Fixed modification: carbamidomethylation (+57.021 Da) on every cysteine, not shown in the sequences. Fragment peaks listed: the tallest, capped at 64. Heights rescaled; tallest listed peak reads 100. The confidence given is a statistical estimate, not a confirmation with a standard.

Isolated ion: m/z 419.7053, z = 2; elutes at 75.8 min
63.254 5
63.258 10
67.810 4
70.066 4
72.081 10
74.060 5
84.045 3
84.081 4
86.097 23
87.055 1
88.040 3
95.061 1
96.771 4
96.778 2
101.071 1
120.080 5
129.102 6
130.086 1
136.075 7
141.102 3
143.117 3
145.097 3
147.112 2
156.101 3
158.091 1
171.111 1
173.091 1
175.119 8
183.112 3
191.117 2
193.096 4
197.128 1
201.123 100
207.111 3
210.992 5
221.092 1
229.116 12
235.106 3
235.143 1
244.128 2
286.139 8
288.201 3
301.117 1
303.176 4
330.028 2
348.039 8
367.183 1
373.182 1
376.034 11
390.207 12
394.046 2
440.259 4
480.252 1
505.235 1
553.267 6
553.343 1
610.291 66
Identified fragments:
  86.097 L/I immonium
  88.040 a(1)+
  136.075 Y immonium
  143.117 IG-CO internal
  158.091 y(1)-NH3+
  171.111 IG internal
  175.119 y(1)+
  193.096 GY-CO internal
  201.123 a(2)+
  221.092 GY internal
  229.116 b(2)+
  286.139 b(3)+
  303.176 y(3)+
  373.182 y(4)-NH3+
  390.207 y(4)+
  553.267 y(5)+
  610.291 y(6)+
Proposed peptide: DIGYSGAR
Confidence: confident
PTMs: none; Error: -2.4 ppm; Intensity explained: 66%; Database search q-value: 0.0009; Measured neutral mass: 837.396 Da; Order taken from the database: D1-I2, G6-A7

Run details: Recorded for this sample: organism: Synechococcus; treatment: cyanophage infection. The protease here was trypsin. Measured on Q Exactive (HCD).